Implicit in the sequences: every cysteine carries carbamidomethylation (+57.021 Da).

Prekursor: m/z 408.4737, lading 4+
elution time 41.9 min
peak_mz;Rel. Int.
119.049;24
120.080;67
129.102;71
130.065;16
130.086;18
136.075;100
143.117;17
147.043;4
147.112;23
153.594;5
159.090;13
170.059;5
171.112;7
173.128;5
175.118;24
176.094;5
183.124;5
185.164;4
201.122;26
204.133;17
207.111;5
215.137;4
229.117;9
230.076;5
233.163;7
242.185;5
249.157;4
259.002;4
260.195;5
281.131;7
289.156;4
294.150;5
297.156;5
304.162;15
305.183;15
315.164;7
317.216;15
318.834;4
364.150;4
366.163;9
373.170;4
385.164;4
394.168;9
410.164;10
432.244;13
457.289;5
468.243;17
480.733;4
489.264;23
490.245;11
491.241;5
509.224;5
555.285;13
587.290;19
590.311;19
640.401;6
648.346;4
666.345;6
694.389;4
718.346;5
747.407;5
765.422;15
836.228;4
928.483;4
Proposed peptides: {"KHEVTVAYITGN[Deamidated]GLK": 0.99}
Chemical formula: C73H119N19O23; Precursor mass error: -4.2 ppm; Share of listed intensity explained: 41%; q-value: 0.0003; Source protein: Threonine synthase (thrC, A0A0K2GD70); Observed mass: 1629.866 Da; Residues whose order the peaks leave open: K1-V6
Peak labels:
136.075	immonium Y
129.102	y1-H2O
147.112	y1
489.264	y5
590.311	y6
130.086	y1-NH3
317.216	y3
765.422	b7
432.244	y4
747.407	b7-H2O
230.076	int. GN[Deamidated]G
242.185	y2-H2O
260.195	y2
694.389	b6
928.483	b8
289.156	b5-H2O 2+

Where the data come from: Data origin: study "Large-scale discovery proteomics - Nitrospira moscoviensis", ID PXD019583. Origin (species): Nitrospira moscoviensis. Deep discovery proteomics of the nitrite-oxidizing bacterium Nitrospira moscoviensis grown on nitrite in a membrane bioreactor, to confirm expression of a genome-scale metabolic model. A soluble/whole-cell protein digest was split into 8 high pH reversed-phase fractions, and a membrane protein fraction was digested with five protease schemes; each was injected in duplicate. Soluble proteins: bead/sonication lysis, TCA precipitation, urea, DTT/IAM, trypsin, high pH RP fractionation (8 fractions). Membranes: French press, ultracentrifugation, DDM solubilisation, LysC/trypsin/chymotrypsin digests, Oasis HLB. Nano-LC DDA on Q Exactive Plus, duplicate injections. The sample: run type: fraction series; strain: M-1; genome: NZ_CP011801.1; material: cells; medium: NOB mineral salts medium with nitrite; setting: membrane bioreactor, steady state; extract: soluble protein fraction, high pH reversed-phase fractionated; fraction: high pH fraction 4. Enzyme used for proteolysis: trypsin.